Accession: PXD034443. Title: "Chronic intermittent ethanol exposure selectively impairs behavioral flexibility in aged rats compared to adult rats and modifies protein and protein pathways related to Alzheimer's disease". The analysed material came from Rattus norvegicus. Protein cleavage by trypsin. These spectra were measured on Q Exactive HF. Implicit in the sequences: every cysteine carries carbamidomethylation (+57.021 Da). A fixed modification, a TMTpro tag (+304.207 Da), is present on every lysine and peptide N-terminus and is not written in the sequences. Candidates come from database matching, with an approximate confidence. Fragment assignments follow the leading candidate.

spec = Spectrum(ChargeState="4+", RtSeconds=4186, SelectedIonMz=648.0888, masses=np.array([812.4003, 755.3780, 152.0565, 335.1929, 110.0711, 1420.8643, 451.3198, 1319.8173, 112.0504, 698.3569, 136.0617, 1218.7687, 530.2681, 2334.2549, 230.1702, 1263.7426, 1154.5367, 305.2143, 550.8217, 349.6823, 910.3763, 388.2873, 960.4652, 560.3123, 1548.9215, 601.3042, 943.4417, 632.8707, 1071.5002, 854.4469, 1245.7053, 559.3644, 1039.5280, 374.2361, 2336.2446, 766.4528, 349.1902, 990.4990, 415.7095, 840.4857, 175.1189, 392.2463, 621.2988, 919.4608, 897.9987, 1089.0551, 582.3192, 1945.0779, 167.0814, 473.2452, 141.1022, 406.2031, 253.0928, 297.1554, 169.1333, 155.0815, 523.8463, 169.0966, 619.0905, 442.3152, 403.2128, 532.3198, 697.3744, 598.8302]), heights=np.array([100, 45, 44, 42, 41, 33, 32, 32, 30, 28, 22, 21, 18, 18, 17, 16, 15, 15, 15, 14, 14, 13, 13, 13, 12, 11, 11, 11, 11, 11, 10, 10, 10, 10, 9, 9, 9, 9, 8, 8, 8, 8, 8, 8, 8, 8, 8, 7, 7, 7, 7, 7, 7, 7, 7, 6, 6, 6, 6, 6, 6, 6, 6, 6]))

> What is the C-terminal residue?
The residue is lysine (K).

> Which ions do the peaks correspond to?
* 451.32 = y1
* 442.32 = y2 2+
* 523.85 = y3 2+
* 559.36 = y4 2+
* 1218.77 = y5
* 1319.82 = y6
* 1420.86 = y7
* 1548.92 = y8
* 840.49 = y9 2+
* 898.00 = y10 2+
* 910.38 = b4
* 766.45 = y8-NH3 2+
* 560.31 = b2-H3PO4
* 697.37 = b3-H3PO4
* 349.19 = b3-H3PO4 2+
* 812.40 = b4-H3PO4
* 943.44 = b5-H3PO4
* 1071.50 = b6-H3PO4
* 110.07 = H immonium
* 305.21 = whole tag

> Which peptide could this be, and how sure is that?
S(+79.97)WHDMQTTTAYKK
Assignment confidence: confident, 99%

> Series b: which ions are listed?
b4.